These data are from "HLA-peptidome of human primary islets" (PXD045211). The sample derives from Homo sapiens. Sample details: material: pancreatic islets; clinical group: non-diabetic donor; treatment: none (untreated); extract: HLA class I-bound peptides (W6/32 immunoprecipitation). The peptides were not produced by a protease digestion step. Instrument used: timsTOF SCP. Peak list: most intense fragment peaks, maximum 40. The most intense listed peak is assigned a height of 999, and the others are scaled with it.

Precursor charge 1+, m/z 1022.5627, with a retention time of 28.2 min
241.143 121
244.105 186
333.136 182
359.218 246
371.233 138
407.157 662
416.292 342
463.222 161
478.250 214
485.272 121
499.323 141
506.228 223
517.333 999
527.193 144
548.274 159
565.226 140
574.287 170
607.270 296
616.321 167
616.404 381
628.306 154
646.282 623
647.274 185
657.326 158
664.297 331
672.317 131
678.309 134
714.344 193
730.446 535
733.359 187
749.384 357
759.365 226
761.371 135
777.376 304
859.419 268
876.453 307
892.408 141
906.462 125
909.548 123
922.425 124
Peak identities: 517.333 is y5, 407.157 is b3, 646.282 is b6-H2O, 730.446 is y7, 616.404 is y6, 749.384 is a7, 416.292 is y4, 664.297 is b6, 876.453 is b8, 777.376 is b7, 607.270 is b5, 859.419 is b8-NH3, 759.365 is b7-H2O, 506.228 is b4, 647.274 is b6-NH3, 499.323 is y5-H2O, 371.233 is internal VTGL
Interpretation: YENVTGLVK, 99%
Mods: none; Calculated mass: 1021.5444 Da; Matched intensity: 64%; Bond coverage: 7 of 8; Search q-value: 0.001; Source protein: Focal adhesion kinase 1 (PTK2, Q05397); Taxon: Homo sapiens; Precursor neutral mass: 1021.555 Da; Residues the ladder does not order: Y1-E2